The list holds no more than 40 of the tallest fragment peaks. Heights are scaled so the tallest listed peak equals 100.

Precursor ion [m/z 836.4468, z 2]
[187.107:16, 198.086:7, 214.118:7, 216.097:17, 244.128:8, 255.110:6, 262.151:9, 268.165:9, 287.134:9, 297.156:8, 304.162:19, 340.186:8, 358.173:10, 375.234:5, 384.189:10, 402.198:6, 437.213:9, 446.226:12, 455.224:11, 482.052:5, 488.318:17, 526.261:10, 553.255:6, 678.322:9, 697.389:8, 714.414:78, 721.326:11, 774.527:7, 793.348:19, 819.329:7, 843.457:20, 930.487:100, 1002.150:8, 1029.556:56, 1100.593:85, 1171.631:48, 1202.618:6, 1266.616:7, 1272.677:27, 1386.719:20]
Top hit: VSVNTAAVSEPELISR
Certainty: almost certain
Molecular formula: C71H122N20O26
Precursor mass error: -2.9 ppm
Matched intensity: 77%
Bond coverage: 12 of 15
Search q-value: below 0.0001
Protein match: Imidazole glycerol phosphate synthase subunit HisF (hisF, Q8KCB0)
Species: Chlorobaculum tepidum
Precursor neutral mass: 1670.879 Da
Matched peaks: 187.11: b2 | 198.09: int(NT-H2O) | 214.12: int(VN) | 216.10: int(NT) | 244.13: int(TAA) | 262.15: y2 | 268.17: b3-H2O | 287.13: int(NTA) | 340.19: int(PEL) | 358.17: int(NTAA) | 375.23: y3 | 402.20: int(SVNT) | 488.32: y4 | 697.39: y6-NH3 | 714.41: y6 | 843.46: y7 | 930.49: y8 | 1029.56: y9 | 1100.59: y10 | 1171.63: y11 | 1272.68: y12 | 1386.72: y13

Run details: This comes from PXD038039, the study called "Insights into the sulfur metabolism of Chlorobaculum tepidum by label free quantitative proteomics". The sample was sourced from Chlorobaculum tepidum TLS. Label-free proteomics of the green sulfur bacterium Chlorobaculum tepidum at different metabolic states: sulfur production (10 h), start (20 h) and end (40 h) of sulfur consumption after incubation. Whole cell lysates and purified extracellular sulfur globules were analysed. The sample: material: whole cell lysate; time: 20 hours post incubation. The protease here was trypsin. Fragmented by HCD.